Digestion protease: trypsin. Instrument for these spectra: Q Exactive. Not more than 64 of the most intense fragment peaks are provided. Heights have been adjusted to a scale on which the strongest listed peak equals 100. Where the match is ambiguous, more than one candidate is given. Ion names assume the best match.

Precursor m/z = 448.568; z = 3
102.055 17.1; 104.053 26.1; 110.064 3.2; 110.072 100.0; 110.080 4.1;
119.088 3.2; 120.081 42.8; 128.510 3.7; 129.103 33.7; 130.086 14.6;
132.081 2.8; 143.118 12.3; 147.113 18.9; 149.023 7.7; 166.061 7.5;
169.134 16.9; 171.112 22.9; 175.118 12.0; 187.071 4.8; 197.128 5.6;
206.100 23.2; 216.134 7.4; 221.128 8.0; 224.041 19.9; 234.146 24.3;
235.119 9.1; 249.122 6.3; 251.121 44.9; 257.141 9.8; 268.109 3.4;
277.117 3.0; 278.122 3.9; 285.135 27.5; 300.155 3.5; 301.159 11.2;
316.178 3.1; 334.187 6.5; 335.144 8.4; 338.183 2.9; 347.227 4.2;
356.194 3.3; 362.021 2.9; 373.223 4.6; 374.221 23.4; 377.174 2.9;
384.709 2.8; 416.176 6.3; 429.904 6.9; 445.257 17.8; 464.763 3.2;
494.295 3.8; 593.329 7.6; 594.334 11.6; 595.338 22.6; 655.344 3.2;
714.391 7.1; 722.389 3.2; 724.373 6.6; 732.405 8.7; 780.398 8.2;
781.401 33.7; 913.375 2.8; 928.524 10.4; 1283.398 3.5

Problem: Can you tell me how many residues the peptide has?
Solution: 11 residues.

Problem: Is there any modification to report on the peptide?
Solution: The answer is no.

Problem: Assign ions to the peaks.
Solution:
- y1+, 147.113
- y2+, 234.146
- y3+, 347.227
- y4+, 494.295
- y5+, 595.338
- y6+, 732.405
- y8+, 928.524
- y8++, 464.763
- b3+, 416.176
- y1-H2O+, 129.103
- y1-NH3+, 130.086
- y2-H2O+, 216.134
- y6-H2O+, 714.391
- a2+, 251.121
- int PV-CO, 169.134
- int PV, 197.128
- int TF-CO, 221.128
- int HP, 235.119
- int TF, 249.122
- int FH-CO, 257.141
- int FH, 285.135
- int HPV, 334.187
- int VHT, 338.183
- imm. M, 104.053
- imm. H, 110.072
- imm. F, 120.081

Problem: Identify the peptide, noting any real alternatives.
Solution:
  MFHPVHTFISK 99%